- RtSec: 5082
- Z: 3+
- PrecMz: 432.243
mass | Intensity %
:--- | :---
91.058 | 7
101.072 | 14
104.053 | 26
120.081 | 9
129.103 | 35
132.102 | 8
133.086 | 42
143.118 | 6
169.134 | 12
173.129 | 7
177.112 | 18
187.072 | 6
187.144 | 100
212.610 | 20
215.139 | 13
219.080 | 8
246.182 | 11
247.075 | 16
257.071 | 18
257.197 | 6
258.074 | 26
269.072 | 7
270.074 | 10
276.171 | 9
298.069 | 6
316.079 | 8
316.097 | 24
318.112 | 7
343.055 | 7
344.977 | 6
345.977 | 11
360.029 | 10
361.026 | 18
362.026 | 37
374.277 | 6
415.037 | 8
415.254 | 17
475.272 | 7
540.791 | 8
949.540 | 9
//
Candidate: TLMDAELFKKV [90%]
PTMs: none | Formula: C59H99N13O17S | Matched intensity: 31% | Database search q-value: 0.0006 | Measured neutral mass: 1293.707 Da | Stretches of unproven order: T1-L2, D4-F8, K10-V11
Matched peaks: 104.053 -> imm(M) | 120.081 -> imm(F) | 187.144 -> a2 | 215.139 -> b2 | 246.182 -> y2 | 318.112 -> MDA internal | 374.277 -> y3 | 475.272 -> y8^2 | 540.791 -> y9^2 | 949.540 -> y8

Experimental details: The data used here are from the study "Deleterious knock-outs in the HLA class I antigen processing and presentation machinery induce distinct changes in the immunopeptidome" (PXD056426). This sample is of Homo sapiens origin. Enzyme field: none; sample not digested. Data were collected with HCD fragmentation on Q Exactive HF.